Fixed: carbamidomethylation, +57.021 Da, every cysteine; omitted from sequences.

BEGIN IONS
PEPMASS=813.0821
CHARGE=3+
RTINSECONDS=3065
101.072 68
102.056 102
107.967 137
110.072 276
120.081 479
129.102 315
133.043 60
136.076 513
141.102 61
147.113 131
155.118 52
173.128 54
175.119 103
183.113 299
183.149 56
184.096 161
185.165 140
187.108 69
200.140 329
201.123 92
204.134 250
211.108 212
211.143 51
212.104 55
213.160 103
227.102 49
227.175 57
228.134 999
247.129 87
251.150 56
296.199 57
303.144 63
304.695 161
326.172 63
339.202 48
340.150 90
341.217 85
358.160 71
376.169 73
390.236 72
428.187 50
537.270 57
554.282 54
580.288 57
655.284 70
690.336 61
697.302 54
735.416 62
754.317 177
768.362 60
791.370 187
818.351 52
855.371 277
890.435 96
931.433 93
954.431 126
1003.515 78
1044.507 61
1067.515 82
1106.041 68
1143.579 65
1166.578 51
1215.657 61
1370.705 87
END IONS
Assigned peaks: 110.072 is immonium H | 129.102 is y(1)-18 | 133.043 is immonium C(cam) | 136.076 is immonium Y | 147.113 is y(1) | 173.128 is internal VT-28 | 183.113 is internal VT-18 | 185.165 is internal LV-28 | 187.108 is y(2)-17 | 200.140 is a(2) | 201.123 is internal VT | 204.134 is y(2) | 211.108 is b(2)-17 | 213.160 is internal LV | 228.134 is b(2) | 251.150 is internal LH | 340.150 is y(6)-18^2 | 341.217 is b(3) | 390.236 is y(4) | 428.187 is y(8)^2 | 537.270 is y(5) | 697.302 is y(6) | 754.317 is y(7) | 791.370 is y(8)-64 | 855.371 is y(8) | 890.435 is y(9)-64 | 954.431 is y(9) | 1003.515 is y(10)-64 | 1067.515 is y(10) | 1166.578 is y(11) | 1370.705 is b(12)
Proposed sequence: LNLGDTMLHYLVLVTGCM(ox)SVGK (0.99)
Mods: oxidation on M18; Theoretical neutral mass: 2436.2215 Da; Cleavages seen: 12 of 21; Precursor neutral mass: 2436.224 Da

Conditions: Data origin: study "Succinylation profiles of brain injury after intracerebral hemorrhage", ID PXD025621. This one is from Mus musculus. The sample: strain: C57BL/6; material: brain tissue; treatment: sham (saline injection); time: 3 days after surgery; extract: succinyllysine-enriched peptides. The proteins underwent trypsin digestion. Acquired on Q Exactive HF with HCD.